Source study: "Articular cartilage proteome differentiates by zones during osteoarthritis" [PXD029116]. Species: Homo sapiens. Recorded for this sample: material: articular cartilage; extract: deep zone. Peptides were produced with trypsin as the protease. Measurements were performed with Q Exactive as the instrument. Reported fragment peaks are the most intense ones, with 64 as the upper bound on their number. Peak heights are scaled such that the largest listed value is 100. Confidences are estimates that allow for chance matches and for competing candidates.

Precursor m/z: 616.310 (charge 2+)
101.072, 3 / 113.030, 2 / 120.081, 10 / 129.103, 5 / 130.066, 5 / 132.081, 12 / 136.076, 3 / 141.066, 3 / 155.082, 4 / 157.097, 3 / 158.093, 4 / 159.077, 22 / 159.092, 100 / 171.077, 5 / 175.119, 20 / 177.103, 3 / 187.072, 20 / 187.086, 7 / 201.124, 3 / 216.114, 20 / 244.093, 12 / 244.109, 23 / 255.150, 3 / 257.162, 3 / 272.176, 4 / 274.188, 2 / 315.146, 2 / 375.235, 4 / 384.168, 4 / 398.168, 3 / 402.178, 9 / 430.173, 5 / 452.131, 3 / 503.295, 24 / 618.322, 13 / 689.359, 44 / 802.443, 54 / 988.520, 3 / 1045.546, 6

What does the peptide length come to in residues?
It has 11 residues.

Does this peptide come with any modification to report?
No modification to report.

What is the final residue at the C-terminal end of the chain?
Arginine, written R.

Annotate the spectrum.
159.092 is Imm-W, 802.443 is y7, 689.359 is y6, 503.295 is y4, 244.109 is GW internal, 159.077 is a2, 216.114 is GW-CO internal, 187.072 is b2, 175.119 is y1, 618.322 is y5, 244.093 is b3, 402.178 is a4, 1045.546 is y9, 430.173 is b4, 375.235 is y3, 158.093 is y1-NH3, 101.072 is Imm-Q, 257.162 is y2-NH3, 201.124 is TV internal, 988.520 is y8, 315.146 is AGW internal, 274.188 is y2

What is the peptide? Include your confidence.
DAGWLADQTVR - 99%

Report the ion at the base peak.
m/z 159.092 is due to Imm-W, that is, the immonium ion of tryptophan.

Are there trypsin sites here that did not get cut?
None were missed.

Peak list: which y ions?
y1, y2, y3, y4, y5, y6, y7, y8 and y9.